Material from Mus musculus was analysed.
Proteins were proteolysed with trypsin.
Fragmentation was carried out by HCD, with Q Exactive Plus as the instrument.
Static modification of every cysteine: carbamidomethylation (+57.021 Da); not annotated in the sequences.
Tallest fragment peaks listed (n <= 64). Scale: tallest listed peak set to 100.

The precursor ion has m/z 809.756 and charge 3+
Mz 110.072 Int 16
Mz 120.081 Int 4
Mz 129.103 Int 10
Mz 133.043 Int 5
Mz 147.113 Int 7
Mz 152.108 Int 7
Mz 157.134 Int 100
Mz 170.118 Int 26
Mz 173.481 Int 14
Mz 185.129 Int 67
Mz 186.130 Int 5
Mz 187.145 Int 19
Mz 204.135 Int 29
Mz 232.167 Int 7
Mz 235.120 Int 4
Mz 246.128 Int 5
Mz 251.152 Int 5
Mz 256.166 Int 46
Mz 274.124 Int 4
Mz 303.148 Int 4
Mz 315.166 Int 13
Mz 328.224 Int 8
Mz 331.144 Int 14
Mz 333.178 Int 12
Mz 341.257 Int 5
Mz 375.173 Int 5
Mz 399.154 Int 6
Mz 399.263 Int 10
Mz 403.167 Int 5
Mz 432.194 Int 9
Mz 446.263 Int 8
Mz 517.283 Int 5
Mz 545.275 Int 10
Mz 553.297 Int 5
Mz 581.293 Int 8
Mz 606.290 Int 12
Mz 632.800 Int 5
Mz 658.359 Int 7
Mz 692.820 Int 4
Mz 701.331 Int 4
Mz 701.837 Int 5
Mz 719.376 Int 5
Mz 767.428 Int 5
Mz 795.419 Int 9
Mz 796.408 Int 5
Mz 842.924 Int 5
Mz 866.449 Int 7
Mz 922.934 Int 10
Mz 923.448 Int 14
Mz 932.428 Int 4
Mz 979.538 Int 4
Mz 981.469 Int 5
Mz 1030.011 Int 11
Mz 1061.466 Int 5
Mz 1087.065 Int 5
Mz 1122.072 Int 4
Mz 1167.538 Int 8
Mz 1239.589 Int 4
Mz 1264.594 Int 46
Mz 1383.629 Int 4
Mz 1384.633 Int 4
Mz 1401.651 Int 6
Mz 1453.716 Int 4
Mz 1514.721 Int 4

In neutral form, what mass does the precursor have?
First m/z − 1.00728, then × 3: 2426.246 Da.

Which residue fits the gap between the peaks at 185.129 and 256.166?
Observed 71.037, residue mass 71.037, matched to alanine (A).

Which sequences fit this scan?
AIAIK(hib)CGIIHPGEDFLCLEGK
Confidence: 0.90

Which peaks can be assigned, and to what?
m/z 110.072: imm(H)
m/z 120.081: imm(F)
m/z 129.103: y1-18
m/z 133.043: imm(C(cam))
m/z 147.113: y1
m/z 157.134: a2
m/z 185.129: b2
m/z 186.130: b2 M+1
m/z 204.135: y2
m/z 235.120: int(HP)
m/z 246.128: int(LC-28)
m/z 251.152: int(IH)
m/z 256.166: b3
m/z 274.124: int(LC)
m/z 315.166: y3-18
m/z 328.224: int(IK(hib))
m/z 331.144: int(CGI)
m/z 333.178: y3
m/z 375.173: int(K(hib)C)
m/z 399.154: int(PGED)
m/z 399.263: int(AIK(hib))
m/z 403.167: int(CLE)
m/z 432.194: int(K(hib)CG)
m/z 446.263: y4
m/z 545.275: int(IK(hib)CG)
m/z 606.290: y5
m/z 632.800: y11^2
m/z 692.820: y12-17^2
m/z 701.331: y12^2
m/z 701.837: y12^2 M+1
m/z 719.376: y6
m/z 842.924: y15^2
m/z 866.449: y7
m/z 922.934: y16^2
m/z 981.469: y8
m/z 1030.011: y17^2
m/z 1122.072: y19^2
m/z 1167.538: y10
m/z 1264.594: y11
m/z 1383.629: y12-18
m/z 1384.633: y12-17
m/z 1401.651: y12